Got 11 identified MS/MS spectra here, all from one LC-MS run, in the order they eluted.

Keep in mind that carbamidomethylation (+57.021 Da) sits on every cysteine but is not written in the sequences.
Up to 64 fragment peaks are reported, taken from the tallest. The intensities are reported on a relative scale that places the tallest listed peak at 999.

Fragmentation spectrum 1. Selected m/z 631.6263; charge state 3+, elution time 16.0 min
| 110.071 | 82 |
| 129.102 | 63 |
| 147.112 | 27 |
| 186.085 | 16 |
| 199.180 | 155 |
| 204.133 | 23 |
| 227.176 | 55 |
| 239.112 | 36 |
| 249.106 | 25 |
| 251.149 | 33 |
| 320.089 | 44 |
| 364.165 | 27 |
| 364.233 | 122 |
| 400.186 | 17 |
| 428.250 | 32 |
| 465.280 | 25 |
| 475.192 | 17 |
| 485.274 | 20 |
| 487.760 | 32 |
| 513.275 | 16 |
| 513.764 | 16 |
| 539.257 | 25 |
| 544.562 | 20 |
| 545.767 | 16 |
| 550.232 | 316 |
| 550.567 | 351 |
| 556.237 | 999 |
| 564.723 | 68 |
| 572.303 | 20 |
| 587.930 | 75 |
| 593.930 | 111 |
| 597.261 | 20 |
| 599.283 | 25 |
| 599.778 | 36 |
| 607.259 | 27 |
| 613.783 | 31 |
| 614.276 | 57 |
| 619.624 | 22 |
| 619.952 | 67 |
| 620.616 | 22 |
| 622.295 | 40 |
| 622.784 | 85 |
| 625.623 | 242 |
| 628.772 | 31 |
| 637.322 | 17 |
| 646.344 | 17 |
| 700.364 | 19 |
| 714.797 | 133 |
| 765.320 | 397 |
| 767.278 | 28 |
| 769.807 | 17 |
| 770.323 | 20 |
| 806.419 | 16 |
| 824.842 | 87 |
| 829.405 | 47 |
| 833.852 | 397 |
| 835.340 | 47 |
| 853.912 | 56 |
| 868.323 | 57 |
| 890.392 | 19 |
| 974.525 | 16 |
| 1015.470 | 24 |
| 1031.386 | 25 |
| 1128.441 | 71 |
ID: IIHTGDKPYTCNECGK
Posterior probability: 0.99
Modifications: only the fixed ones; Calculated monoisotopic mass: 1891.8557 Da; Bonds covered: 12 of 15
Labelled peaks:
y1: 147.11
y2: 204.13
y3: 364.17
y6: 767.28
y7: 868.32
y8: 1031.39
y9: 1128.44
y9++: 564.72
y10++: 628.77
y12++: 714.80
y13++: 765.32
y14++: 833.85
y14+++: 556.24
y15++: 890.39
y15+++: 593.93
b2: 227.18
b3: 364.23
b4: 465.28
b6: 637.32
b9++: 513.28
y1-H2O: 129.10
y4-H2O: 475.19
y14-H2O++: 824.84
a2: 199.18
prec-H2O+++: 625.62
int. HT: 239.11
int. IH: 251.15
immonium H: 110.07

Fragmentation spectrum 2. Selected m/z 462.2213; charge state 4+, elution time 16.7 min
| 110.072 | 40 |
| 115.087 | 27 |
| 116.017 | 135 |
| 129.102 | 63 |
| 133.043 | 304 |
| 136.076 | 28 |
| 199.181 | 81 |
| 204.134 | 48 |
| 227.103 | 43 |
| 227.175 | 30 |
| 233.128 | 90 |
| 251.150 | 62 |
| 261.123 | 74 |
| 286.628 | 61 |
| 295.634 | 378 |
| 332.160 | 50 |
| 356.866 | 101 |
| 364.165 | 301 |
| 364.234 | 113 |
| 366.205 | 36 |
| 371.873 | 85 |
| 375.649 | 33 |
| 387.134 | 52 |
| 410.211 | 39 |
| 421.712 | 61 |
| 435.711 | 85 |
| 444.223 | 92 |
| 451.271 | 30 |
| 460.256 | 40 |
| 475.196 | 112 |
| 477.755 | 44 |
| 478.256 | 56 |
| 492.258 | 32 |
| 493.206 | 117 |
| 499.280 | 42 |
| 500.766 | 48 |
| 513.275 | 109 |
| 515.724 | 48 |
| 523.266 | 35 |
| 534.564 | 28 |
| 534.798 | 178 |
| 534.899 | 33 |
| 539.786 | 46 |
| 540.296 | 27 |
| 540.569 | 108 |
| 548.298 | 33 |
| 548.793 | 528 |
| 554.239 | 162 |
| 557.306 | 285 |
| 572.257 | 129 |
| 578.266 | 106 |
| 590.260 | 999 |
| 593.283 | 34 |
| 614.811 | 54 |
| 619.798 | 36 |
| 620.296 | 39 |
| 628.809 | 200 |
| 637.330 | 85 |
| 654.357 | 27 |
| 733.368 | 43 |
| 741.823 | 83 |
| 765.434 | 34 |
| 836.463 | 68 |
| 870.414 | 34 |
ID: IIHSGEKPYACPECGK
Posterior probability: 0.99
Modifications: only the fixed ones; Calculated monoisotopic mass: 1844.8549 Da; Bonds covered: 11 of 15
Labelled peaks:
y2: 204.13
y3: 364.17
y4: 493.21
y5: 590.26
y5++: 295.63
y6++: 375.65
y13++: 741.82
y14+++: 540.57
y15+++: 578.27
b2: 227.18
b3: 364.23
b4: 451.27
b6: 637.33
b9++: 513.28
b10++: 548.79
b11++: 628.81
y1-H2O: 129.10
y4-H2O: 475.20
y5-H2O++: 286.63
b10-H2O++: 539.79
b11-H2O++: 619.80
b11-NH3++: 620.30
a2: 199.18
int. PE: 227.10
int. PY-CO: 233.13
int. IH: 251.15
int. PY: 261.12
int. PYA: 332.16
int. CPE: 387.13
int. KPYA: 460.26
immonium H: 110.07
immonium C(cam): 133.04
immonium Y: 136.08

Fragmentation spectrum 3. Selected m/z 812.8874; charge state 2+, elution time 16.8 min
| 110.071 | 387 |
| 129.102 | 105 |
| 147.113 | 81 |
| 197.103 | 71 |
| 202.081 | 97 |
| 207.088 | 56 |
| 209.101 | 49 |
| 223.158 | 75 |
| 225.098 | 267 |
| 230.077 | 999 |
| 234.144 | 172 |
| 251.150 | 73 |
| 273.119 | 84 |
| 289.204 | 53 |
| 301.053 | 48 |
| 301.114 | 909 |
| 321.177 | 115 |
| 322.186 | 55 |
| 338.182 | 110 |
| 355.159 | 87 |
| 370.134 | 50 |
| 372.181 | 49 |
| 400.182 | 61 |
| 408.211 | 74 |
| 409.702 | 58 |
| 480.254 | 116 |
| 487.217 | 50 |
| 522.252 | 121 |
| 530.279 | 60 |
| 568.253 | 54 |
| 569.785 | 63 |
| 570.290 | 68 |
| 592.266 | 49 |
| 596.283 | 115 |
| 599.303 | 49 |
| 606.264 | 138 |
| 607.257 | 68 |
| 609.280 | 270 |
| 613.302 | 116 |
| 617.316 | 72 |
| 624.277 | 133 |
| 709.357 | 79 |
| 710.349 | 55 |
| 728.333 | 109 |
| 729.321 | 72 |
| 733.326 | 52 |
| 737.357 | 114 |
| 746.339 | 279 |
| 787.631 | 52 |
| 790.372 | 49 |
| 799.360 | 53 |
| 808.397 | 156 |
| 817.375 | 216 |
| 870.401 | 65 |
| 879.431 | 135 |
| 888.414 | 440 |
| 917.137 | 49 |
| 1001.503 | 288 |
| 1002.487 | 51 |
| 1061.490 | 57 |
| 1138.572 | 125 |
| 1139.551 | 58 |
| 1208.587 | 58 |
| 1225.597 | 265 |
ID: DNAVSHLAAHSNSSSK
Posterior probability: 0.99
Modifications: none; Calculated monoisotopic mass: 1623.7601 Da; Bonds covered: 14 of 15
Labelled peaks:
y1: 147.11
y2: 234.14
y3: 321.18
y4: 408.21
y5: 522.25
y6: 609.28
y7: 746.34
y8: 817.38
y9: 888.41
y10: 1001.50
y11: 1138.57
y11++: 569.79
y12: 1225.60
y12++: 613.30
b2: 230.08
b3: 301.11
b4: 400.18
b5: 487.22
b6: 624.28
b7: 737.36
b8: 808.40
b9: 879.43
y1-H2O: 129.10
y6-NH3: 592.27
y7-H2O: 728.33
y7-NH3: 729.32
y8-H2O: 799.36
y9-H2O: 870.40
y12-NH3: 1208.59
b6-H2O: 606.26
b6-NH3: 607.26
b8-H2O: 790.37
a2: 202.08
a3: 273.12
a6: 596.28
int. SH-CO: 197.10
int. SH-H2O: 207.09
int. AH: 209.10
int. HL-CO: 223.16
int. SH: 225.10
int. HL: 251.15
int. HLA: 322.19
int. SHL: 338.18
immonium H: 110.07
y11++ isotope: 570.29

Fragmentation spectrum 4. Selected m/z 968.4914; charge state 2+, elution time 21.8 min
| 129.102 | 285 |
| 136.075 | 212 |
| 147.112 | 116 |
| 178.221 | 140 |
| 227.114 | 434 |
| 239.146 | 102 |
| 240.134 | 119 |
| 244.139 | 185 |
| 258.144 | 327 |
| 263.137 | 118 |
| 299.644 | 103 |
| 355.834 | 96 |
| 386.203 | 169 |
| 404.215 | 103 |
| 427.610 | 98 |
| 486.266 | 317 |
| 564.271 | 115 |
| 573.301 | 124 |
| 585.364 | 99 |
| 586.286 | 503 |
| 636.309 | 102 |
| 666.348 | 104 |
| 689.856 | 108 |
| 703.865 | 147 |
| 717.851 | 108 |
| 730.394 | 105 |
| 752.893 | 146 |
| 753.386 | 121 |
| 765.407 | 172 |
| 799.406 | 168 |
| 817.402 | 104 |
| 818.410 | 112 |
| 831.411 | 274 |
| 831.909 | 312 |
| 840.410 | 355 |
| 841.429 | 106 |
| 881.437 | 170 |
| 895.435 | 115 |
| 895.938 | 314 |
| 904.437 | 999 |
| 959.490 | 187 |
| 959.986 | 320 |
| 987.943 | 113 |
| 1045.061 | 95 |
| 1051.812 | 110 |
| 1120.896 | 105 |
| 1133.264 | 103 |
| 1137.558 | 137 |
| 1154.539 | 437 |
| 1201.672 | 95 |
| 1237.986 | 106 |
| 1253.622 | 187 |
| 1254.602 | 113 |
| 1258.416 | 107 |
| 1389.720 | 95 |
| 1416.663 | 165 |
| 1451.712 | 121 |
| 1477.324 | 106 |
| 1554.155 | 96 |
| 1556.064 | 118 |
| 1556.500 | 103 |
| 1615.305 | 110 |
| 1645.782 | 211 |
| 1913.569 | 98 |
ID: SRIESPERTDVYVEQK
Posterior probability: 0.99
Modifications: none; Calculated monoisotopic mass: 1934.9698 Da; Bonds covered: 9 of 15
Labelled peaks:
y1: 147.11
y3: 404.22
y5: 666.35
y6: 765.41
b2: 244.14
b4: 486.27
b5: 573.30
b7: 799.41
b10++: 586.29
b14++: 831.41
b15++: 895.44
y1-H2O: 129.10
y2-NH3: 258.14
y3-H2O: 386.20
b2-NH3: 227.11
b10-NH3: 1154.54
b11-NH3: 1253.62
b12-NH3: 1416.66
prec-H2O++: 959.49
prec-NH3++: 959.99
int. VY: 263.14
immonium Y: 136.08
b14++ isotope: 831.91

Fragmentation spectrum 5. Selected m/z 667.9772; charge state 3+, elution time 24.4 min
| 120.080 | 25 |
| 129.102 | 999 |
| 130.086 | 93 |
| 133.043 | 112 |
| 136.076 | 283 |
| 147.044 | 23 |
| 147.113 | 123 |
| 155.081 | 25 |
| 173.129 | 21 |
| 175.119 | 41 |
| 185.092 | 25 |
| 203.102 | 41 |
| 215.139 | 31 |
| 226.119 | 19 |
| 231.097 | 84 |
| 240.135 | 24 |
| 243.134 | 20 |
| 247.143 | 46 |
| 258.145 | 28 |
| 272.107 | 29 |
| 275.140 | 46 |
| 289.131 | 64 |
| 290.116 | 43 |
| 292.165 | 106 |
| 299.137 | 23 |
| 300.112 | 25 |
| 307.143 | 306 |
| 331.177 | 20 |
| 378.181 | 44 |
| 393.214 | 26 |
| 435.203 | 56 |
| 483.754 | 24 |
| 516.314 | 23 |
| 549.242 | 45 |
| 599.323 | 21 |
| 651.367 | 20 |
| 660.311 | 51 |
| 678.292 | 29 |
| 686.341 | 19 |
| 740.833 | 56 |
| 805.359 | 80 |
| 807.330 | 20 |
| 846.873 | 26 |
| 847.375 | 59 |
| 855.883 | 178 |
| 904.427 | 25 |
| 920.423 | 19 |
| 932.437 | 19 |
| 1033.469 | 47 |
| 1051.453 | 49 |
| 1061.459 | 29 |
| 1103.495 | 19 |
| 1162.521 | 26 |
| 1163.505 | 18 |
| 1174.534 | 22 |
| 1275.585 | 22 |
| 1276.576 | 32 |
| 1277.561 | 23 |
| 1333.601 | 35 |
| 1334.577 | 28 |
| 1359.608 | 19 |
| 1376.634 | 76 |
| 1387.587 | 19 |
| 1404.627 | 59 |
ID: YKTELCRPFEENGACK
Posterior probability: 0.99
Modifications: only the fixed ones; Calculated monoisotopic mass: 2000.9084 Da; Bonds covered: 11 of 15
Labelled peaks:
y1: 147.11
y2: 307.14
y3: 378.18
y4: 435.20
y5: 549.24
y6: 678.29
y7: 807.33
y9: 1051.45
y12++: 740.83
y13++: 805.36
y14++: 855.88
b2: 292.17
b3: 393.21
y1-H2O: 129.10
y1-NH3: 130.09
y2-H2O: 289.13
y2-NH3: 290.12
y14-H2O++: 846.87
y14-NH3++: 847.38
b2-NH3: 275.14
int. TE-CO: 203.10
int. EL-CO: 215.14
int. TE: 231.10
int. EL: 243.13
immonium F: 120.08
immonium C(cam): 133.04
immonium Y: 136.08

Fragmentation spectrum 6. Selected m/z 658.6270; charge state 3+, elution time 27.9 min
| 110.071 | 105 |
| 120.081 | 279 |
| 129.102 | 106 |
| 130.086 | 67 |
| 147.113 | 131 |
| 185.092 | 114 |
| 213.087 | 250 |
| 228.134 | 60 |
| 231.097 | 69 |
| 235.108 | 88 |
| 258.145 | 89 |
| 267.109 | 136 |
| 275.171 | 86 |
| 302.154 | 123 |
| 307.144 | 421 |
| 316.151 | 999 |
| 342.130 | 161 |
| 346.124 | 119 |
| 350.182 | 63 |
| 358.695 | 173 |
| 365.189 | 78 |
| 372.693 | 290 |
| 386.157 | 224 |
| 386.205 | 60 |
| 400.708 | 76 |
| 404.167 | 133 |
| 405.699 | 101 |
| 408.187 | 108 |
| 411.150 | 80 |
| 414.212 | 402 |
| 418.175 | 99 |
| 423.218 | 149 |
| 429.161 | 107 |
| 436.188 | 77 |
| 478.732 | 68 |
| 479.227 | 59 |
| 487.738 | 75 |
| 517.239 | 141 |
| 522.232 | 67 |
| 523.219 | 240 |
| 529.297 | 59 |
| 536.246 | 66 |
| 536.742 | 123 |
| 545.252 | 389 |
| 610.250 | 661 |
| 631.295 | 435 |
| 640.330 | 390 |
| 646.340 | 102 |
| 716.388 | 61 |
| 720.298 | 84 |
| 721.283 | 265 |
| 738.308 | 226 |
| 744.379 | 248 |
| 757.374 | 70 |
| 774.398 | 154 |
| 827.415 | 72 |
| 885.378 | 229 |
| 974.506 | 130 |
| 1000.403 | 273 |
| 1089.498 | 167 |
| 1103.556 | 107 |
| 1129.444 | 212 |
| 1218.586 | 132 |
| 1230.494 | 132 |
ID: HEHLNLTEDFQSSECK
Posterior probability: 0.99
Modifications: only the fixed ones; Calculated monoisotopic mass: 1972.8585 Da; Bonds covered: 13 of 15
Labelled peaks:
y1: 147.11
y2: 307.14
y3: 436.19
y4: 523.22
y5: 610.25
y6: 738.31
y7: 885.38
y8: 1000.40
y9: 1129.44
y10: 1230.49
b2: 267.11
b3: 404.17
b5: 631.30
b5++: 316.15
b6: 744.38
b6++: 372.69
b7++: 423.22
b8++: 487.74
b9: 1089.50
b9++: 545.25
y1-H2O: 129.10
y1-NH3: 130.09
y3-H2O: 418.18
y6-H2O: 720.30
y6-NH3: 721.28
b3-H2O: 386.16
b7-H2O: 827.42
b7-H2O++: 414.21
b8-H2O++: 478.73
b8-NH3++: 479.23
b9-H2O++: 536.25
b9-NH3++: 536.74
a6: 716.39
int. TE-H2O: 213.09
int. LN: 228.13
int. TE: 231.10
int. TED: 346.12
immonium H: 110.07
immonium F: 120.08

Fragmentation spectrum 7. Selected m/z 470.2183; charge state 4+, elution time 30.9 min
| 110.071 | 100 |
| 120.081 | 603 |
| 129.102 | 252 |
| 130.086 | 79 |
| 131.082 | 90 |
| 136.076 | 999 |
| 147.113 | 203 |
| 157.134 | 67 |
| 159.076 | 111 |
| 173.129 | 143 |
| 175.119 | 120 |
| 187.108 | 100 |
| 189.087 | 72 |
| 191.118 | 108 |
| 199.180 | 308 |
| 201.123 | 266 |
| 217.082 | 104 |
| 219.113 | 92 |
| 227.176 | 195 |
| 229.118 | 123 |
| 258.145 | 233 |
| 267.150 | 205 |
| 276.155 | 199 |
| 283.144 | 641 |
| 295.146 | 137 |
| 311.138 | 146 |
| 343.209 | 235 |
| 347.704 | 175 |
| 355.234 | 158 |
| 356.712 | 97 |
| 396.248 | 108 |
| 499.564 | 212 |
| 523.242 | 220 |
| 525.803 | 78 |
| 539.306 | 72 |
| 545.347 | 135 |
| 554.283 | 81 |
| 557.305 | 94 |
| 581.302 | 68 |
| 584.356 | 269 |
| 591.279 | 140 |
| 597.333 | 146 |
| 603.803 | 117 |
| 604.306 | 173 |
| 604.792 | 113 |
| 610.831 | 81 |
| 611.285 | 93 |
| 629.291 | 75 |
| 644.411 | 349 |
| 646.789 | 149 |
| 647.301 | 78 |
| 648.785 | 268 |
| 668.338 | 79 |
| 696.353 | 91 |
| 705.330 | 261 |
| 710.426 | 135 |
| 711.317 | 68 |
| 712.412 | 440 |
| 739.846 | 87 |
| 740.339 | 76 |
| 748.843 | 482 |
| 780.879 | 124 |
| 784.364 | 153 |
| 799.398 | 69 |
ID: YFASLDNHMGIHTDEK
Posterior probability: 0.99
Modifications: none; Calculated monoisotopic mass: 1876.8414 Da; Bonds covered: 9 of 15
Labelled peaks:
y1: 147.11
y2: 276.16
y5: 629.29
y7: 799.40
y10++: 591.28
y11++: 648.79
y12++: 705.33
y13++: 748.84
y13+++: 499.56
y14++: 784.36
y14+++: 523.24
b2: 311.14
y1-H2O: 129.10
y1-NH3: 130.09
y2-H2O: 258.15
y5-H2O: 611.29
y13-H2O++: 739.85
y13-NH3++: 740.34
a2: 283.14
int. AS-CO: 131.08
int. AS: 159.08
int. SL-CO: 173.13
int. TD-CO: 189.09
int. FA-CO: 191.12
int. SL: 201.12
int. TD: 217.08
int. FA: 219.11
int. LD: 229.12
immonium H: 110.07
immonium F: 120.08
immonium Y: 136.08

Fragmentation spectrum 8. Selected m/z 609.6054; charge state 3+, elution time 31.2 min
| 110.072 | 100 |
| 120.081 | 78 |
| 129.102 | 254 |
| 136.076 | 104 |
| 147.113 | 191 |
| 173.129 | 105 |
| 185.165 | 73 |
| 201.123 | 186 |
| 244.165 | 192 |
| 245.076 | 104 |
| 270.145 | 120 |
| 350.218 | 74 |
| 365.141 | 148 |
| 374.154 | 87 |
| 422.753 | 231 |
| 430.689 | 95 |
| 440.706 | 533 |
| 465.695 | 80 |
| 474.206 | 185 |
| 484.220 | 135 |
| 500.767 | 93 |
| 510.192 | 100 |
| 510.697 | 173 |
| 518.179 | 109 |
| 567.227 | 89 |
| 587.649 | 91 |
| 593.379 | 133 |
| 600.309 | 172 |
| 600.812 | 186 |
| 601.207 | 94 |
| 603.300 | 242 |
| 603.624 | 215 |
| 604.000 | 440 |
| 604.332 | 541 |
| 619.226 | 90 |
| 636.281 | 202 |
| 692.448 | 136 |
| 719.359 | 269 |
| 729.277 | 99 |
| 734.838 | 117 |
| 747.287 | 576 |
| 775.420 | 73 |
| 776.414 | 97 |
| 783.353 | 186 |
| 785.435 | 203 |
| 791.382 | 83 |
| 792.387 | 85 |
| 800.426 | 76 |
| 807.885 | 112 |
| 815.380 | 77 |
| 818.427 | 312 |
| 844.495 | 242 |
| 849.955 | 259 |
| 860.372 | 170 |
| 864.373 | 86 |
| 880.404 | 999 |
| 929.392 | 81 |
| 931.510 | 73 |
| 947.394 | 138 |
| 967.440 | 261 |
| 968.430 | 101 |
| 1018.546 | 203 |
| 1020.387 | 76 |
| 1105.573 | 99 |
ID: HCGYTQLSPFSEDSAK
Posterior probability: 0.99
Modifications: only the fixed ones; Calculated monoisotopic mass: 1825.7941 Da; Bonds covered: 8 of 15
Labelled peaks:
y1: 147.11
y6: 636.28
y7: 783.35
y8: 880.40
y8++: 440.71
y9: 967.44
y9++: 484.22
b4: 518.18
b5: 619.23
b6: 747.29
b7: 860.37
b7++: 430.69
b8: 947.39
b8++: 474.21
y1-H2O: 129.10
y2-NH3: 201.12
b5-H2O: 601.21
b6-H2O: 729.28
b6-H2O++: 365.14
b8-H2O: 929.39
b8-NH3++: 465.70
int. ED: 245.08
immonium H: 110.07
immonium F: 120.08
immonium Y: 136.08

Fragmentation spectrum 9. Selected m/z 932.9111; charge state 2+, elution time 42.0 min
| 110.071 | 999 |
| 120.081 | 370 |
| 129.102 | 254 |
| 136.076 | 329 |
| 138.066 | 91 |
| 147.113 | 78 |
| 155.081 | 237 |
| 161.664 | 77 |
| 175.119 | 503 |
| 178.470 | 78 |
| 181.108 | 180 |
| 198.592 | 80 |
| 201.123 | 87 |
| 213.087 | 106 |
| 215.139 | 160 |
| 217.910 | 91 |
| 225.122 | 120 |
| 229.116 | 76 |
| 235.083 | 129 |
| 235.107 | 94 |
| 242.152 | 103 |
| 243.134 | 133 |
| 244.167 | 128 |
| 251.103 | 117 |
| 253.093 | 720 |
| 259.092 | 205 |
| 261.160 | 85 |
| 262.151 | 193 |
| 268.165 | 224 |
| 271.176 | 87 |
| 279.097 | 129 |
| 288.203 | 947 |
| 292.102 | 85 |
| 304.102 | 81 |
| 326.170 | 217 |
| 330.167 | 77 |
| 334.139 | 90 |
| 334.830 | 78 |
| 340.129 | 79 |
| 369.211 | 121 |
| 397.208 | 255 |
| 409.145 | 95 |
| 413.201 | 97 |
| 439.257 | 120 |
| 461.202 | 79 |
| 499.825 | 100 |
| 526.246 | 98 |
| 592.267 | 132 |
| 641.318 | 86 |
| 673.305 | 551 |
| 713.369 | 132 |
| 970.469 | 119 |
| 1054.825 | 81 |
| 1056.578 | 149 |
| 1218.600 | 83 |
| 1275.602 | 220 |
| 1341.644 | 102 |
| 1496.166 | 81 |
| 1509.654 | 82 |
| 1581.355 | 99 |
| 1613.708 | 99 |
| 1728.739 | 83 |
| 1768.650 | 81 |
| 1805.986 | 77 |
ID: HDSSYGTFAGEFYDLR
Posterior probability: 0.99
Modifications: none; Calculated monoisotopic mass: 1863.8064 Da; Bonds covered: 8 of 15
Labelled peaks:
y1: 175.12
y2: 288.20
y5: 713.37
y8: 970.47
y10: 1218.60
y11: 1275.60
b2: 253.09
b3: 340.13
y2-NH3: 271.18
b2-H2O: 235.08
b4-H2O: 409.15
int. SY: 251.10
int. YD: 279.10
int. GEF: 334.14
immonium H: 110.07
immonium F: 120.08
immonium Y: 136.08

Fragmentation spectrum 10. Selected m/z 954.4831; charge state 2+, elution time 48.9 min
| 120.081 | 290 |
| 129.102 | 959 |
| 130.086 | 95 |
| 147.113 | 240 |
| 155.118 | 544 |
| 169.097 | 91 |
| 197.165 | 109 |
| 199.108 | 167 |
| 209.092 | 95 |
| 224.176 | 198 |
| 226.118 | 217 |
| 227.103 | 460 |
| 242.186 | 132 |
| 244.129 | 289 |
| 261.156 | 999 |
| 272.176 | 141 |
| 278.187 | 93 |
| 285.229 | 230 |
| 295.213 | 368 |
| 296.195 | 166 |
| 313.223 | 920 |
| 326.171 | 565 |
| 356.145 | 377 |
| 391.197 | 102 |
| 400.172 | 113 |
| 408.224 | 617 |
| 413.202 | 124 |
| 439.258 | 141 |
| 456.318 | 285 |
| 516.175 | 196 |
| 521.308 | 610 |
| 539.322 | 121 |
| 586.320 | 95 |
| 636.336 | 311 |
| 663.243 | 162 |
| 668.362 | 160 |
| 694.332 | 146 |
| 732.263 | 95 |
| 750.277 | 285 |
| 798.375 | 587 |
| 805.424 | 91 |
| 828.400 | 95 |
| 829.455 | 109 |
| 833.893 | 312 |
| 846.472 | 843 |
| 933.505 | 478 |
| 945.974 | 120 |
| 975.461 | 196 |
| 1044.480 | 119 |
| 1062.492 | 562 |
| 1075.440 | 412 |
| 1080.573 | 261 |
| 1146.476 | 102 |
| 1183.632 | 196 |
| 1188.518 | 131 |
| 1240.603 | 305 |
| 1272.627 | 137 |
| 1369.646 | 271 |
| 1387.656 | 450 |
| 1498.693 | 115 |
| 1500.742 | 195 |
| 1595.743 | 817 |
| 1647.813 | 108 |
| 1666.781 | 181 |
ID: KLAPEECFSPLDLFNK
Posterior probability: 0.99
Modifications: only the fixed ones; Calculated monoisotopic mass: 1906.9499 Da; Bonds covered: 13 of 15
Labelled peaks:
y1: 147.11
y2: 261.16
y3: 408.22
y4: 521.31
y5: 636.34
y7: 846.47
y8: 933.51
y9: 1080.57
y10: 1240.60
y11: 1369.65
y12: 1498.69
y13: 1595.74
y13++: 798.38
y14: 1666.78
y14++: 833.89
b2: 242.19
b3: 313.22
b5: 539.32
b6: 668.36
b7: 828.40
b8: 975.46
b9: 1062.49
b11: 1272.63
b12: 1387.66
b12++: 694.33
b13: 1500.74
b14: 1647.81
y1-H2O: 129.10
y1-NH3: 130.09
y2-NH3: 244.13
y3-NH3: 391.20
b2-H2O: 224.18
b3-H2O: 295.21
b3-NH3: 296.20
b9-H2O: 1044.48
a3: 285.23
prec-NH3++: 945.97
int. AP: 169.10
int. PE-CO: 199.11
int. PE-H2O: 209.09
int. PE: 227.10
int. PLD: 326.17
int. PEE: 356.15
int. SPLD: 413.20
int. PLDL: 439.26
int. PEEC: 516.18
int. PLDLF: 586.32
int. PEECF: 663.24
int. PEECFS: 750.28
immonium F: 120.08

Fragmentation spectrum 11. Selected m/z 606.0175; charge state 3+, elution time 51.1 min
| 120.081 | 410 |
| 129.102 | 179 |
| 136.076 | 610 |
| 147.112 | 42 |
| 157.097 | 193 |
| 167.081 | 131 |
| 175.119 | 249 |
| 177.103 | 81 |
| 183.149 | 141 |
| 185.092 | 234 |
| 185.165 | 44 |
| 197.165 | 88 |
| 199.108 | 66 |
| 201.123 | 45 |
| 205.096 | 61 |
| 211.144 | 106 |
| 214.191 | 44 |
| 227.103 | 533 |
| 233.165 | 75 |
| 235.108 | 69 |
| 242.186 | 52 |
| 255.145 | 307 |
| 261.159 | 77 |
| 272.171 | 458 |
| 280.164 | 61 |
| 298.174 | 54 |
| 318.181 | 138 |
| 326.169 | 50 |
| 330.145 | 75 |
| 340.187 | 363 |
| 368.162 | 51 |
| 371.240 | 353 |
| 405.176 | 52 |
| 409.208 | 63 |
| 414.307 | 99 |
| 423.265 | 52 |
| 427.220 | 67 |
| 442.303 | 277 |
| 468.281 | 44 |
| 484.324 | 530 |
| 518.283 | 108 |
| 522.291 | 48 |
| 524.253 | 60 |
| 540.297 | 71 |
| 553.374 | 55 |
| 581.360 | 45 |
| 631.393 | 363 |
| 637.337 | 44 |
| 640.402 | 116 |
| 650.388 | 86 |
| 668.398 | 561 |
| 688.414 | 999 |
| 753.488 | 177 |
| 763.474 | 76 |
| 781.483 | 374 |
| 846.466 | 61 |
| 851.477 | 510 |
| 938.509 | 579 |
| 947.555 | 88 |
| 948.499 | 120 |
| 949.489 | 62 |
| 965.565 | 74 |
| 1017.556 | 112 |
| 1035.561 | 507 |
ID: KLSLPEIPSYGFLVPR
Posterior probability: 0.99
Modifications: none; Calculated monoisotopic mass: 1815.0295 Da; Bonds covered: 12 of 15
Labelled peaks:
y1: 175.12
y2: 272.17
y3: 371.24
y4: 484.32
y5: 631.39
y6: 688.41
y7: 851.48
y8: 938.51
y9: 1035.56
y9++: 518.28
b2: 242.19
b4: 442.30
b6: 668.40
b7: 781.48
b9: 965.57
y2-NH3: 255.15
y9-H2O: 1017.56
b6-H2O: 650.39
b7-H2O: 763.47
b9-H2O: 947.56
a2: 214.19
a4: 414.31
a6: 640.40
a7: 753.49
int. PS-CO: 157.10
int. PS-H2O: 167.08
int. GF-CO: 177.10
int. LP-CO: 183.15
int. PS: 185.09
int. PE-CO: 199.11
int. LS: 201.12
int. GF: 205.10
int. LP: 211.14
int. PE: 227.10
int. FL-CO: 233.17
int. FL: 261.16
int. SLP-H2O: 280.16
int. SLP: 298.17
int. GFL: 318.18
int. LPE: 340.19
int. YGF: 368.16
int. PSYG: 405.18
int. SLPE: 427.22
immonium F: 120.08
immonium Y: 136.08

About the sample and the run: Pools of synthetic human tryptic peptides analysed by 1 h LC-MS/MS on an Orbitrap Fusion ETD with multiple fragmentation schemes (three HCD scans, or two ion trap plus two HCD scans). Conditions of this sample: run type: standard. The fragments were produced by HCD. Sample: chemically synthesised peptides.